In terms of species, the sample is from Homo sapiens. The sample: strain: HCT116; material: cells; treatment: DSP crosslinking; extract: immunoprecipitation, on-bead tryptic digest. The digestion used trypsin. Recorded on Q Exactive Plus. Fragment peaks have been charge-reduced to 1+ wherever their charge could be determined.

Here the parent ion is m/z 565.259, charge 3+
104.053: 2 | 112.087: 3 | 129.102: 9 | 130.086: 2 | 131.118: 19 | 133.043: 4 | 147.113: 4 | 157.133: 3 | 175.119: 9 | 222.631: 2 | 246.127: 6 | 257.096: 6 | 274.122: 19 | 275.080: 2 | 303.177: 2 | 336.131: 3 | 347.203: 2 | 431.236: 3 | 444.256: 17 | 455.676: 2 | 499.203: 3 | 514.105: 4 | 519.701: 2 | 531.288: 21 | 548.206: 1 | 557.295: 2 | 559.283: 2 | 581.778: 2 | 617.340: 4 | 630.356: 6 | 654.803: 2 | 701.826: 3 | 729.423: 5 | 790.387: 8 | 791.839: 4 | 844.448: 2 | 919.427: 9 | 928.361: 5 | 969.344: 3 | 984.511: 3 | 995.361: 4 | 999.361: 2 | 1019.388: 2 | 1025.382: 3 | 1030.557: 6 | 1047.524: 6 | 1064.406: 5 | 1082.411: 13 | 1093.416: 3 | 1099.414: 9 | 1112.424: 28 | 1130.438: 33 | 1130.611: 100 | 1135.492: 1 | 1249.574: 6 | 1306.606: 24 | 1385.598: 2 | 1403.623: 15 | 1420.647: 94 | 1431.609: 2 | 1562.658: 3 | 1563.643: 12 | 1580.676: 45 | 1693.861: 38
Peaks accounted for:
m/z 1420.647: y13
m/z 1580.676: y14
m/z 1306.606: y12
m/z 531.288: y5
m/z 274.122: b2
m/z 444.256: y4
m/z 1403.623: y13-NH3
m/z 1563.643: y14-NH3
m/z 919.427: y8
m/z 175.119: y1
m/z 790.387: y7
m/z 630.356: y6
m/z 246.127: a2
m/z 1047.524: y9
m/z 1249.574: y11
m/z 1064.406: b9
m/z 133.043: Imm-C(cam)
m/z 1562.658: y14-H2O
m/z 112.087: Imm-R-NH3
m/z 701.826: y13-H2O++
m/z 222.631: y4++
m/z 275.080: int(C(cam)N)
m/z 581.778: y10++
m/z 347.203: y3
Sequence: LC(cam)NGSDKEC(cam)VSPTAR 99%
Elemental formula: C66H112N22O26S2
Theoretical neutral mass: 1692.7560 Da
Cleavages seen: 13 of 14
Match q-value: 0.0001
From protein: Oxysterol-binding protein-related protein 5 (OSBPL5, Q9H0X9)
Neutral mass: 1692.755 Da
Residues whose order the peaks leave open: T13-A14